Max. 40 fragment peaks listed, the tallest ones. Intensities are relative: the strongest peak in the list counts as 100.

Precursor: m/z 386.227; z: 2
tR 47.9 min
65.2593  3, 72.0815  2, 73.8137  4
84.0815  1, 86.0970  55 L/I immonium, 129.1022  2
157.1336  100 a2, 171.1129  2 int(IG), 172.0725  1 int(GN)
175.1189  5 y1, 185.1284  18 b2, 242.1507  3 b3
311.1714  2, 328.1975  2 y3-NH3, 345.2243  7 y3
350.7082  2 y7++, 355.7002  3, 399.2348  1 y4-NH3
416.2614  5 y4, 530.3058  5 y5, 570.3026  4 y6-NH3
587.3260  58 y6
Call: AIGNAGLR
Probability correct: 0.99
PTMs: none
Calculated mass: 770.4399 Da
Protein's organism: Nematostella vectensis
Residues the ladder does not order: G6-L7

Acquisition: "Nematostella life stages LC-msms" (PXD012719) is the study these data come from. This sample is of Nematostella vectensis origin. Proteolytic enzyme: trypsin. The measurements used Q Exactive as the mass spectrometer and HCD for fragmentation.